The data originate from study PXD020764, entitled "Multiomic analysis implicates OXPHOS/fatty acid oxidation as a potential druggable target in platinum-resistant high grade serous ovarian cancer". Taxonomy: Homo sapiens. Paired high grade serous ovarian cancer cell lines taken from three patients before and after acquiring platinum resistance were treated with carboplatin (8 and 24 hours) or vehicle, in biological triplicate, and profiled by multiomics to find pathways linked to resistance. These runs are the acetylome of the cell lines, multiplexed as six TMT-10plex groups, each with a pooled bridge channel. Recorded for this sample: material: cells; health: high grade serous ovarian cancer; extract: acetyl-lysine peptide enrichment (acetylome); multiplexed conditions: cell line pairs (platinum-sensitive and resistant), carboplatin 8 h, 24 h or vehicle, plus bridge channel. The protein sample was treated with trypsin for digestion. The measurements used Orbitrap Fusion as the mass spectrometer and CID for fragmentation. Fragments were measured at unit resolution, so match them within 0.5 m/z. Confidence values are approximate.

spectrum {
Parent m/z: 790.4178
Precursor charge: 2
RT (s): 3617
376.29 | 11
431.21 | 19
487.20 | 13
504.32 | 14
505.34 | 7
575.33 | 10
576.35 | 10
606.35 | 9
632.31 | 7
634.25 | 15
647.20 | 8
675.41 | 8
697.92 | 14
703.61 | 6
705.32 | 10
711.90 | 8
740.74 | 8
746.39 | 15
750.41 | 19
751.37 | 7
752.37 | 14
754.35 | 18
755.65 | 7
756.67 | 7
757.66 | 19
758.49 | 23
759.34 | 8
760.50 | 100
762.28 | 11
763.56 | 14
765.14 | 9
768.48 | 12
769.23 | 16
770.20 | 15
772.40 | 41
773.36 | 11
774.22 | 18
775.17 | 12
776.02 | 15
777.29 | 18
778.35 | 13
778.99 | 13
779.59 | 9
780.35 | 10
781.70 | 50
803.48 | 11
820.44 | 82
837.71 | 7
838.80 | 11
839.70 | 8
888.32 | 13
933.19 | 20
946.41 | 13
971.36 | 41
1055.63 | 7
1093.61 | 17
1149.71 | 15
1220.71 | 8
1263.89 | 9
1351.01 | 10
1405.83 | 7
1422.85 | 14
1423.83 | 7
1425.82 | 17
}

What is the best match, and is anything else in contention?
[TMT6plex]-SK[Acetyl]FADLSEAANR (99%)

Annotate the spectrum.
{"431.21": "y4", "647.20": "y6", "760.50": "y7", "946.41": "y9", "1093.61": "y10", "632.31": "y11^2+", "487.20": "b2", "634.25": "b3", "705.32": "b4", "820.44": "b5", "1149.71": "b8", "1220.71": "b9", "1405.83": "b11", "703.61": "b11^2+", "803.48": "b5-17", "606.35": "a3", "781.70": "parent-18^2+"}

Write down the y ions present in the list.
y4, y6, y7, y9, y10 and y11.